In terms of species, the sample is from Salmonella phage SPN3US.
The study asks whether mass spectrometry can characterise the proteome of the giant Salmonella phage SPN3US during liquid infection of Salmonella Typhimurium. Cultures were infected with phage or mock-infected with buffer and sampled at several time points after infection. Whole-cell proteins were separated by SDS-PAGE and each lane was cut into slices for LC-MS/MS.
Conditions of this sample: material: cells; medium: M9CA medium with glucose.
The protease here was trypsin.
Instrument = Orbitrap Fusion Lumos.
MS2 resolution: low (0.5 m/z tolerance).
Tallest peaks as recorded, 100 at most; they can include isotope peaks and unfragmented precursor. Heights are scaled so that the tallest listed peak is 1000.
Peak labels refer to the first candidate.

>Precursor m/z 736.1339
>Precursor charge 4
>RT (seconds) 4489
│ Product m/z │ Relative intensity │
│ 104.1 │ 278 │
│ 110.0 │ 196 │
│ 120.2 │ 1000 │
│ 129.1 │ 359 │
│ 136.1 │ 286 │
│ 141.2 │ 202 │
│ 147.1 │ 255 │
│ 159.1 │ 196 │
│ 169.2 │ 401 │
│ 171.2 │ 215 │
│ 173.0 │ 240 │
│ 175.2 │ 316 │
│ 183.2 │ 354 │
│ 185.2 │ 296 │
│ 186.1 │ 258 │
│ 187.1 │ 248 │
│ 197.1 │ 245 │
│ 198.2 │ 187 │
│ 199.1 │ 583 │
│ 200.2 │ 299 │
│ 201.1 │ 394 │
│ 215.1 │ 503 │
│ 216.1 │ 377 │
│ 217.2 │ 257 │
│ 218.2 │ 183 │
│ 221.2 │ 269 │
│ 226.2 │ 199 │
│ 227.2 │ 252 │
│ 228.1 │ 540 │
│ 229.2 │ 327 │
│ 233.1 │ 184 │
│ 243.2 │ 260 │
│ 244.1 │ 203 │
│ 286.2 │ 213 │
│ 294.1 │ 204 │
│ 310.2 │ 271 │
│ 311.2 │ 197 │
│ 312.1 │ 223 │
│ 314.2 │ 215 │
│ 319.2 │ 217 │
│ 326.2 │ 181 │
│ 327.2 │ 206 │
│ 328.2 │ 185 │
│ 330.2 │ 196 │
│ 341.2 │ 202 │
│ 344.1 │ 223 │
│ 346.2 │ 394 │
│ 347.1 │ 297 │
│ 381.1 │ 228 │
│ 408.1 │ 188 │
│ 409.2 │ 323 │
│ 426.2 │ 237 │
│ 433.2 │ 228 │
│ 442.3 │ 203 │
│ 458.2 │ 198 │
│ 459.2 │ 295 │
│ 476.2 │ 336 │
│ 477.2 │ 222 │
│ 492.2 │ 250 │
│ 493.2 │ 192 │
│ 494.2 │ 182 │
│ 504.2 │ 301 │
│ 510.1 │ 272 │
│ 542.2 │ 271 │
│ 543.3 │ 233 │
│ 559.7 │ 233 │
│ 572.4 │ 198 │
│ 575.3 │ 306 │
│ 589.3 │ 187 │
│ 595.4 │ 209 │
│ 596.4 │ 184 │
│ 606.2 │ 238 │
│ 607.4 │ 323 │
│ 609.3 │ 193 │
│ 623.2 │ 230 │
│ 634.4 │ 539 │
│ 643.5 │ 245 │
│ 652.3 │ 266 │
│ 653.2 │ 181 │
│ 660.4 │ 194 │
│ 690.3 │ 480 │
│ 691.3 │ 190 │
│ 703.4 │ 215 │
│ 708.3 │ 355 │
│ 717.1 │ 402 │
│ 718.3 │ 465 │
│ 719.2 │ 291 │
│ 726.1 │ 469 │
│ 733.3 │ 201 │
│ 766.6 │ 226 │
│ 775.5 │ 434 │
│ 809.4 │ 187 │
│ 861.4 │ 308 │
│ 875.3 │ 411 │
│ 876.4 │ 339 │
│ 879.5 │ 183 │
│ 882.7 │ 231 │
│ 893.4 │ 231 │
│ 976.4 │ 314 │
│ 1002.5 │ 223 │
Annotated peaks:
147.1,y1
319.2,y3
433.2,y4
504.2,y5
575.3,y6
690.3,y7
875.3,y9
976.4,y10
228.1,b2
183.2,b3^2
861.4,b8
652.3,b12^2
726.1,b13^2
775.5,b14^2
882.7,b16^2
129.1,y1-H2O
104.1,imm(M)
110.0,imm(H)
120.2,imm(F)
691.3,y7 13C
Leading candidate: QVHASIKPVETLFVVDAMTGQDAANTAK
Match confidence: high
Chemical formula: C128H209N35O42S
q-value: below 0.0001
Precursor neutral mass: 2940.506 Da